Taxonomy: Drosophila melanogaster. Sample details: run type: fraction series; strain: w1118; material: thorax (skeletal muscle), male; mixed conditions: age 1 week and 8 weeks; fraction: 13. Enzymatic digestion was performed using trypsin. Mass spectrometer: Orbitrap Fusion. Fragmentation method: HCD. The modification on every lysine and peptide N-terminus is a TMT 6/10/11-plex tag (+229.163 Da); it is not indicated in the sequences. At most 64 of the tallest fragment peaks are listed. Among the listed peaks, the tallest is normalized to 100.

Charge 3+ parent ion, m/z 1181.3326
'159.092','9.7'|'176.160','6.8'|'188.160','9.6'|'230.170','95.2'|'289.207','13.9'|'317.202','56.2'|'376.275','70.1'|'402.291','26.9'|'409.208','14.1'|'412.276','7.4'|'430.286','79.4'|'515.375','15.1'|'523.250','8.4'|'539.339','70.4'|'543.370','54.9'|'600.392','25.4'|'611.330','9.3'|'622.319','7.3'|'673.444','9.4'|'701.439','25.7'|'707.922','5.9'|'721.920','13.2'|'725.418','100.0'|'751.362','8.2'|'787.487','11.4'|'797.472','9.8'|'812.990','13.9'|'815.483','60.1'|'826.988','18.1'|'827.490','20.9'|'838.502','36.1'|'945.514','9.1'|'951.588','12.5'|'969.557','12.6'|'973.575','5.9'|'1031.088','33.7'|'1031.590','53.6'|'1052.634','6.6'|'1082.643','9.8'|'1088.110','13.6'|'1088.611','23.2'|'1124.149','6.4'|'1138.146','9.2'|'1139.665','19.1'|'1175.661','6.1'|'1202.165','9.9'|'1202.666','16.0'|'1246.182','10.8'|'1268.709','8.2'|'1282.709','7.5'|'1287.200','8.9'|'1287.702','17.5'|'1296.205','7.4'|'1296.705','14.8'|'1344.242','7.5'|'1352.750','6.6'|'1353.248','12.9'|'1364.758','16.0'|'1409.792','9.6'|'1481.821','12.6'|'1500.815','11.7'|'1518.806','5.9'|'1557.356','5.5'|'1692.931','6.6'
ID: SLIGTNPGLGFRPLPPVDNVESTLIWYK
Probability correct: 99%
Mods: only the fixed ones
Intensity explained: 89%
Bond coverage: 22 of 27
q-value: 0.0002
Residues whose order the peaks leave open: P7-G8, F11-R12, P13-L14, P15-V17
Peak labels:
  159.09 imm. W
  230.17 intact tag
  289.21 a1
  317.20 b1
  376.28 y1
  402.29 a2
  409.21 int. PPVD
  412.28 b2-H2O
  430.29 b2
  515.38 a3
  523.25 int. PPVDN
  539.34 y2
  543.37 b3
  600.39 b4
  622.32 int. PPVDNV
  673.44 a5
  701.44 b5
  721.92 b12²⁺
  725.42 y3
  787.49 a6
  797.47 b6-H2O
  815.48 b6
  826.99 b14²⁺
  827.49 b14²⁺ isotope
  838.50 y4
  945.51 y14²⁺
  951.59 y5
  969.56 b8
  973.58 b17²⁺
  1031.09 b18²⁺
  1031.59 b18²⁺ isotope
  1052.63 y6
  1082.64 b9
  1088.11 b19²⁺
  1088.61 b19²⁺ isotope
  1139.67 b10
  1175.66 p-NH3³⁺
  1202.17 b21²⁺
  1202.67 b21²⁺ isotope
  1268.71 y8
  1287.70 b23-NH3²⁺
  1296.21 b23²⁺
  1296.71 b23²⁺ isotope
  1344.24 b24-NH3²⁺
  1352.75 b24²⁺
  1353.25 b24²⁺ isotope
  1481.82 y10